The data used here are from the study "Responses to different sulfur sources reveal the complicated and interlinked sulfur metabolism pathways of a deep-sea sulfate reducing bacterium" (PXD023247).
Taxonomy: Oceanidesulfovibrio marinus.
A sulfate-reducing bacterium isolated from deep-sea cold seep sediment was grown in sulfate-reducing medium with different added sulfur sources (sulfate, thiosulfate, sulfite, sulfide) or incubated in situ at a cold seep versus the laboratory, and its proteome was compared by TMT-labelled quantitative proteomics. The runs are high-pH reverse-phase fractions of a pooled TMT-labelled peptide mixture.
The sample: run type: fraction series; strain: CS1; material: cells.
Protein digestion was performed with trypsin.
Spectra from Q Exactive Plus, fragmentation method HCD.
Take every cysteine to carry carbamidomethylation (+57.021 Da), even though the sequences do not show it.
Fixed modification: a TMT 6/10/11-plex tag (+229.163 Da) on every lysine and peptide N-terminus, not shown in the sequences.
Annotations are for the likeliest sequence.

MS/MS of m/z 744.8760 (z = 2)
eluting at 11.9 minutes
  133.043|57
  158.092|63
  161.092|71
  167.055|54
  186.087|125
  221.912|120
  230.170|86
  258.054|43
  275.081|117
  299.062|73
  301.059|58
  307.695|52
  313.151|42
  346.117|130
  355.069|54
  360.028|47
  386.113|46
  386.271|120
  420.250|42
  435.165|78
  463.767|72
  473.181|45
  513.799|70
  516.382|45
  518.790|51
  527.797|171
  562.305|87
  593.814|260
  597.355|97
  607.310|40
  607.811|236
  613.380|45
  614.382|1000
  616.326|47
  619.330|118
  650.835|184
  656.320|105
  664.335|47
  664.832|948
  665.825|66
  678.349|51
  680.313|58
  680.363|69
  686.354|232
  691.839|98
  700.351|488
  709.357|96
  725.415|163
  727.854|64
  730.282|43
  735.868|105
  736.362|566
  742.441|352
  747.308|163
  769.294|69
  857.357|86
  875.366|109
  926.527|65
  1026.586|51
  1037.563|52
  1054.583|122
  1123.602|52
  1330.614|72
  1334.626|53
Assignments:
y_2	161.092
y_4	435.165
y_7	747.308
y_8	875.366
b_1	386.271
b_3	614.382
b_4	742.441
b_5++	420.250
b_6	926.527
b_6++	463.767
b_7	1054.583
b_7++	527.797
b_8++	607.811
b_9++	664.832
b_10++	700.351
y_7-NH3	730.282
y_8-H2O	857.357
b_3-NH3	597.355
b_4-NH3	725.415
b_7-NH3	1037.563
b_7-H2O++	518.790
b_9-NH3++	656.320
b_10-NH3++	691.839
a_7	1026.586
precursor-H2O++	735.868
precursor-NH3++	736.362
int. NA-CO	158.092
int. NA	186.087
int. CN	275.081
int. QPS	313.151
int. CNA	346.117
int. PSQC	473.181
imm. C(cam)	133.043
intact tag	230.170
Proposed sequence: RLDQPSQCNAA - 0.99
PTMs: only the fixed ones | Elemental formula: C57[13C]4H102N19[15N]O21S | Calculated monoisotopic mass: 1487.7354 Da | Intensity explained: 72% | Backbone bonds with an ion: 9 of 10 | Source protein: LysR family transcriptional regulator (DQK91_17605, A0A6P1ZCC3) | Protein positions: 285-295 | Precursor neutral mass: 1487.737 Da | Residues whose order the peaks leave open: L2-D3